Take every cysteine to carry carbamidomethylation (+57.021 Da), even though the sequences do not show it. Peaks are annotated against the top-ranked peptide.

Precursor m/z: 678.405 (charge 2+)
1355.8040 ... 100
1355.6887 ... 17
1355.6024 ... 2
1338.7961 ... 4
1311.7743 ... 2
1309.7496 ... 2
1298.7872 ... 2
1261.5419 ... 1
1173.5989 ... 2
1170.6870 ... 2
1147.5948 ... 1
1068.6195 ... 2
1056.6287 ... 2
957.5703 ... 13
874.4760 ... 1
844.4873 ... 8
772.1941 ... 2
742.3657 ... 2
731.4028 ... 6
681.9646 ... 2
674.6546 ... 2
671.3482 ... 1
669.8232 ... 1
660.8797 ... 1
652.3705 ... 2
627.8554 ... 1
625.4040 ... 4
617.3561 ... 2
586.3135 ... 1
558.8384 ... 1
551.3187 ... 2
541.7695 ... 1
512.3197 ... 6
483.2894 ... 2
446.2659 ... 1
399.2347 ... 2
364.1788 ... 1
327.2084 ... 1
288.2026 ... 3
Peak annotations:
- y(2), 288.2026
- y(4), 617.3561
- y(5), 731.4028
- y(6), 844.4873
- y(7), 957.5703
- y(8), 1056.6287
- y(9), 1170.6870
- y(10), 1298.7872
- b(4), 399.2347
- b(5), 512.3197
- b(6), 625.4040
- b(9), 1068.6195
- parent, 1355.8040
Suggested sequence: GKNVLINK(+86.04)DIR
Chance of being right: 90%
Alternatives: none in contention
Modifications: hydroxyisobutyrylation on K8 | Chemical formula: C59H106N18O18 | Bond coverage: 8 of 10 | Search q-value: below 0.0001 | Protein's organism: Mus musculus | Observed mass: 1354.795 Da

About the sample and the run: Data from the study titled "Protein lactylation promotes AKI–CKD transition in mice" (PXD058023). The sample material stems from Mus musculus. Experimental condition: material: kidney. Peptides were produced with trypsin as the protease. For these measurements the instrument was timsTOF Pro. Fragment m/z values are singly charged equivalents where a charge could be assigned, and as recorded otherwise.